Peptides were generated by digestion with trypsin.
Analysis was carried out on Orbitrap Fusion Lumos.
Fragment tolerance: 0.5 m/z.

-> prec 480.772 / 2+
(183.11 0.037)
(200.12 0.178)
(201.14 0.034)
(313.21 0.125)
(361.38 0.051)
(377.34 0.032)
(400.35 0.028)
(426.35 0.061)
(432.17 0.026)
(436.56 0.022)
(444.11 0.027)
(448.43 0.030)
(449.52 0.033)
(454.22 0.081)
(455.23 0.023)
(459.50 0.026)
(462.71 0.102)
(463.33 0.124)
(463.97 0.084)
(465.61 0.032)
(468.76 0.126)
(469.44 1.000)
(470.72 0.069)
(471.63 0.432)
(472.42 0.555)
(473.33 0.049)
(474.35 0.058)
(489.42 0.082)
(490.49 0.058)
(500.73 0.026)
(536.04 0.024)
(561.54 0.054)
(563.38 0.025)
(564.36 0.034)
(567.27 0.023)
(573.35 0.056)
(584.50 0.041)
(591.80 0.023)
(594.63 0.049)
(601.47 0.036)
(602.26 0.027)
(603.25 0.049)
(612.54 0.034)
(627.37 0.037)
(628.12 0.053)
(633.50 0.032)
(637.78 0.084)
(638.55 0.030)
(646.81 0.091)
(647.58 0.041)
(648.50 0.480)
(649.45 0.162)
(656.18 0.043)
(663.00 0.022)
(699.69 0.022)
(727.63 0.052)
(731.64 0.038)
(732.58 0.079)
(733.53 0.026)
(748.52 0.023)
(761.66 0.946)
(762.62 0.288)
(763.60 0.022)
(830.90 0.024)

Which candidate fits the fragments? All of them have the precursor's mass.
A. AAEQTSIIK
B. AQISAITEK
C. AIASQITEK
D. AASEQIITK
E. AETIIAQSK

B - AQISAITEK.

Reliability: 0.99
Peak identities:
200.12 b2
313.21 b3
377.34 y3
400.35 b4
471.63 p-H2O²⁺
561.54 y5
584.50 b6
648.50 y6
649.45 y6 13C
761.66 y7
762.62 y7 13C